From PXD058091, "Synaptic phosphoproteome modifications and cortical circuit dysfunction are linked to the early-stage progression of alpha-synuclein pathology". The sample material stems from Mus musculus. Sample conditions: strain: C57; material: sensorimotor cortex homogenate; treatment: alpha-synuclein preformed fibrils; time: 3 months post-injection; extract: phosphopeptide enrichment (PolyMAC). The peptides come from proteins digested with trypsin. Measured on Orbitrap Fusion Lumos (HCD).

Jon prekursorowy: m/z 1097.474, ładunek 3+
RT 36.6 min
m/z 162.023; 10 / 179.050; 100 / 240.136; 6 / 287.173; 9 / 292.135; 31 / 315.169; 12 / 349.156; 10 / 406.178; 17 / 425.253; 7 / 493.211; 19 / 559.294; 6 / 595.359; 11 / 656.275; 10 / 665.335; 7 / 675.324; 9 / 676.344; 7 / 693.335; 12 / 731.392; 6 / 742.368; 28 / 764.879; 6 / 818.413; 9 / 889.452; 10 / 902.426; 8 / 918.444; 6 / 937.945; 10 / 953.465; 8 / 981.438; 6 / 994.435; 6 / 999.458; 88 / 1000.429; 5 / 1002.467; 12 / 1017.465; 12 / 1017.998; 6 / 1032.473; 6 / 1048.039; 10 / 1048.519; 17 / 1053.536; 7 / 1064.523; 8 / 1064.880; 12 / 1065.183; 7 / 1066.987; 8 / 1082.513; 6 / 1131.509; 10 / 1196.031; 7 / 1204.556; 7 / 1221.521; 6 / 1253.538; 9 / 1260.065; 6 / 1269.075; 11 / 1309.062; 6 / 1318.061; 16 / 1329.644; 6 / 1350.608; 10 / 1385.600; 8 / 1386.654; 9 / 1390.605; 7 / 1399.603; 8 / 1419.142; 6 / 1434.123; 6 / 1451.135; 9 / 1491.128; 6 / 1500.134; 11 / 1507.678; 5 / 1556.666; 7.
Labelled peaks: {"y1 +C(+57.02)": 179.050, "y2 +L": 292.135, "y3 +G": 349.156, "y4 +G": 406.178, "y5 +S": 493.211, "y6 +Y": 656.275, "y27(2+)": 1385.600, "y28(2+) +P": 1434.123, "b6": 693.335, "b8 +PQ": 918.444, "b10(2+) +AK": 559.294, "b12 +PD": 1329.644, "b12(2+)": 665.335, "b13 +G": 1386.654, "b15(2+) +AA": 764.879, "b18(2+) +GM(+15.99)A": 902.426, "b19(2+) +A": 937.945, "b20(2+) +E": 1002.467, "b21(2+) +E": 1066.987, "b22(2+) +E": 1131.509, "b23(2+) +E": 1196.031, "b24(2+) +D": 1253.538, "b25(2+) +E": 1318.061, "b26(2+) +Y": 1399.603, "b29(2+) +SGG": 1500.134, "b30(2+) +L": 1556.666, "b6-H3PO4": 595.359, "b6-H2O": 675.324, "b20-H3PO4(2+)": 953.465, "b21-H3PO4(2+)": 1017.998, "b22-H3PO4(2+)": 1082.513, "b24-H3PO4(2+)": 1204.556, "b25-H3PO4(2+)": 1269.075, "b25-H2O(2+)": 1309.062, "b26-H3PO4(2+)": 1350.608, "b26-H2O(2+)": 1390.605, "b29-H3PO4(2+)": 1451.135, "b29-H2O(2+)": 1491.128, "b30-H3PO4(2+)": 1507.678, "internal-SGGL": 315.169, "internal-PQAK": 425.253}
ID: KKS(+79.97)PATPQAKPDGAAGM(+15.99)AAEEEEDEYSGGLC(+57.02)
Chance of being right: 95%
Not ruled out: KKSPAT(+79.97)PQAKPDGAAGM(+15.99)AAEEEEDEYSGGLC(+57.02) (prob. 5%)
The site of the modification is ambiguous.
Modifications: phosphorylation on S3, oxidation on M17 and carbamidomethylation on C31
Monoisotopic mass: 3289.3792 Da
Share of listed intensity explained: 63%
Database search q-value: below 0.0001